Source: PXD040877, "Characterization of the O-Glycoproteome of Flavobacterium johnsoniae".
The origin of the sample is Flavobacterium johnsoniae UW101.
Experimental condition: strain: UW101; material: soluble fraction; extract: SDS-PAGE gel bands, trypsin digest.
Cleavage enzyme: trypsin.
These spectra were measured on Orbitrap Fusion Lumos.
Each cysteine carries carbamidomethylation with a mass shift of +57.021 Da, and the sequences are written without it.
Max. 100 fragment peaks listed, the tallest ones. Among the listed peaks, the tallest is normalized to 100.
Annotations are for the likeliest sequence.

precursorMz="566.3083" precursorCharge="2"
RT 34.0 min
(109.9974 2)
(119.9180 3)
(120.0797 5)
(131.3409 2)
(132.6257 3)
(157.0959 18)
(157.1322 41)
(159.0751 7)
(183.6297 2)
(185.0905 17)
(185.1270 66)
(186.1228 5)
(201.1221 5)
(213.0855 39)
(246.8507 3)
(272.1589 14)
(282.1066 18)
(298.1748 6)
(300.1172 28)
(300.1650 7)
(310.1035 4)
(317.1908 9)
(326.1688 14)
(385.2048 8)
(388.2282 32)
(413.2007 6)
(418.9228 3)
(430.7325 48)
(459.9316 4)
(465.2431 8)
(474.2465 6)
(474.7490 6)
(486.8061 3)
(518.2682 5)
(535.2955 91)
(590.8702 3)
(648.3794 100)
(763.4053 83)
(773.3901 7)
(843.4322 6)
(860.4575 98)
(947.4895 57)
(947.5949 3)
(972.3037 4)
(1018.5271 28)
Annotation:
648.3794: y5
860.4575: y7
535.2955: y4
763.4053: y6
185.1270: b2
947.4895: y8
430.7325: y7^2
157.1322: a2
213.0855: internal-PD
388.2282: y3
300.1172: internal-SPD
1018.5271: y9
282.1066: internal-SPD-18
157.0959: internal-SP-28
185.0905: internal-SP
272.1589: b3
326.1688: internal-PDI
317.1908: y2
465.2431: y8-18^2
300.1650: y2-17
159.0751: internal-AS
474.7490: y8^2+i
474.2465: y8^2
413.2007: internal-SPDI
843.4322: y7-17
120.0797: Imm-F
186.1228: y1-17
518.2682: y4-17
First choice: LASPDIFANR[+28.0313], highly likely
Modified residues: dimethylation on R10
Calculated monoisotopic mass: 1130.6084 Da
Explained intensity: 93%
Bond coverage: 8 of 9
From protein: Multifunctional fusion protein (secDF, A5FHP4)
Protein's organism: Flavobacterium johnsoniae
Measured neutral mass: 1130.602 Da